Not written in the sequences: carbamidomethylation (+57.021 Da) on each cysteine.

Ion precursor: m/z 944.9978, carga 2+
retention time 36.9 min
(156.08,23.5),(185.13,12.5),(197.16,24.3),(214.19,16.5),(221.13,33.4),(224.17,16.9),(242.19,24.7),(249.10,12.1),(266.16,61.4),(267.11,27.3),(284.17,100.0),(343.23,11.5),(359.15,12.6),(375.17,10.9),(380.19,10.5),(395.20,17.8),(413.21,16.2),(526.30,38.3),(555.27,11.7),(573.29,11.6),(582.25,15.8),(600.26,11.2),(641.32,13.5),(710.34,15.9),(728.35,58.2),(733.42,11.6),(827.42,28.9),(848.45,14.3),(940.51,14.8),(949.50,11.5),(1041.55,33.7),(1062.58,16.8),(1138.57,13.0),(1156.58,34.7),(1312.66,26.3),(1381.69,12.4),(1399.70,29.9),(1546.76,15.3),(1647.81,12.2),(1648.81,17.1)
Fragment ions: {"214.19": "a2", "224.17": "b2-H2O", "242.19": "b2", "249.10": "internal EH-H2O", "266.16": "y2-H2O", "267.11": "internal EH", "284.17": "y2", "343.23": "b3", "359.15": "internal SGVD", "380.19": "internal LEH", "395.20": "y3-H2O", "413.21": "y3", "526.30": "y4", "641.32": "y5", "710.34": "y6-H2O", "728.35": "y6", "733.42": "b7", "827.42": "y7", "848.45": "b8", "940.51": "y8", "949.50": "b9", "1041.55": "y9", "1062.58": "b10", "1138.57": "y10-H2O", "1156.58": "y10", "1312.66": "y12", "1381.69": "y13-H2O", "1399.70": "y13", "1546.76": "y14", "1647.81": "y15", "1648.81": "y15 isotope"}
Match: KLTFSGVDTLVSDLEHK - high
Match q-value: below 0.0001
From protein: Phosphoenolpyruvate carboxylase (Fjoh_2806, A5FG47)
Organism: Flavobacterium johnsoniae

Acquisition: In terms of species, the sample is from Flavobacterium johnsoniae UW101. Experimental condition: strain: UW101; material: soluble fraction; extract: SDS-PAGE gel bands, trypsin digest. Protease used: trypsin. Acquisition instrument: Orbitrap Fusion Lumos.